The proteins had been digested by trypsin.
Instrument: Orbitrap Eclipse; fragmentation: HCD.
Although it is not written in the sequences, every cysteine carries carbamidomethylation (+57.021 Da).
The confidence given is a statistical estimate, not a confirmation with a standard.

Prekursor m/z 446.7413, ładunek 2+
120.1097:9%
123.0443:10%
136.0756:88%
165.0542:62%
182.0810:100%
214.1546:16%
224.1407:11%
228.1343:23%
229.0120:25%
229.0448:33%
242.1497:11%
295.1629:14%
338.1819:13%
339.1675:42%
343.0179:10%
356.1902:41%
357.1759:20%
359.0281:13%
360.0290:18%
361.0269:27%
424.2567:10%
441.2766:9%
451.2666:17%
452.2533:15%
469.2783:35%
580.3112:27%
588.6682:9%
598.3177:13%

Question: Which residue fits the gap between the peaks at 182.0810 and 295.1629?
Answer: The observed gap, 113.0819, agrees with the residue mass of leucine or isoleucine (L/I), 113.0841.

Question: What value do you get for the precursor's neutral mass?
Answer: Evaluating 2 × (m/z − 1.00728) gives 891.468 Da.

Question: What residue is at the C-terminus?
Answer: Tyrosine, Y.

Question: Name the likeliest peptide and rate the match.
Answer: QINLELY (98%)

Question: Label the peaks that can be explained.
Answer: 136.08 [immonium Y], 182.08 [y1], 214.15 [a2], 224.14 [b2-H2O], 228.13 [IN internal], 242.15 [b2], 295.16 [y2], 338.18 [b3-H2O], 339.17 [b3-NH3], 356.19 [b3], 357.18 [NLE internal], 451.27 [b4-H2O], 452.25 [b4-NH3], 469.28 [b4], 580.31 [b5-H2O], 598.32 [b5]

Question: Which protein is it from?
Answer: Ferritin heavy chain (FTH1, P02794), residues 24 to 30; number of other genes with the same peptide: 3.

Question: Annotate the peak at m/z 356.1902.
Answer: It is b3 at m/z 356.1902: the first 3 residues (QIN), charge 1+.

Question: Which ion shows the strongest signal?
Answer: Identity of m/z 182.0810: y1 - the last residue (Y), charge 1+.